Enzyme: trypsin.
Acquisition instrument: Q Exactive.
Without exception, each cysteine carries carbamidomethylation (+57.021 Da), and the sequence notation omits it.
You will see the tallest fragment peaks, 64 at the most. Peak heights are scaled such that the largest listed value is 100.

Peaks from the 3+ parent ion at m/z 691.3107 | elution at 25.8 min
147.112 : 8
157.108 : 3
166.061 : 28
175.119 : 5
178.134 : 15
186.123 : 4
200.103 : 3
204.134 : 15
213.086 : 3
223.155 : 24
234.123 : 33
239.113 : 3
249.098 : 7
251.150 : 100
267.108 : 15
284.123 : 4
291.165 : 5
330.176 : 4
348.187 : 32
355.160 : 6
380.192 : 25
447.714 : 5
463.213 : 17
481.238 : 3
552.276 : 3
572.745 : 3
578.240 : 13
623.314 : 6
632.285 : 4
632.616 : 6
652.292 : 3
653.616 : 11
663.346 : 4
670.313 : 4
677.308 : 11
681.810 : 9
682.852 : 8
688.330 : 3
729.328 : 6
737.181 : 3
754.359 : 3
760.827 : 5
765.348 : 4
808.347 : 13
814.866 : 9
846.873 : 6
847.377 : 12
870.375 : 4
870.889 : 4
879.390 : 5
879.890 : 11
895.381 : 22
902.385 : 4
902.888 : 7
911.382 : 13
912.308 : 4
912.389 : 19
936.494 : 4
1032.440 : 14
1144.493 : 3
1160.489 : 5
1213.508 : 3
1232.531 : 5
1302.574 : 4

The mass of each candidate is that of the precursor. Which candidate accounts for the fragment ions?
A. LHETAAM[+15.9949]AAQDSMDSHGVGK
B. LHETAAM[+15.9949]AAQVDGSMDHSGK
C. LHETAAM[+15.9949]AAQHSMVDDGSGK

C

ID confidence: 0.99
Assignments: 147.112 y(1) | 204.134 y(2) | 291.165 y(3) | 348.187 y(4) | 463.213 y(5) | 578.240 y(6) | 677.308 y(7) | 808.347 y(8) | 895.381 y(9) | 1032.440 y(10) | 1160.489 y(11) | 1302.574 y(13) | 760.827 y(15)^2+ | 846.873 y(17)^2+ | 911.382 y(18)^2+ | 653.616 y(19)^3+ | 251.150 b(2) | 380.192 b(3) | 481.238 b(4) | 552.276 b(5) | 623.314 b(6) | 186.123 y(2)-H2O | 330.176 y(4)-H2O | 814.866 y(17)-CH4SO^2+ | 879.390 y(18)-CH4SO^2+ | 902.385 y(18)-H2O^2+ | 447.714 b(9)-H2O^2+ | 223.155 a(2) | 200.103 internal AQ | 239.113 internal HE-CO | 249.098 internal HE-H2O | 267.108 internal HE | 879.890 y(18)-CH4SO^2+ isotope | 902.888 y(18)-H2O^2+ isotope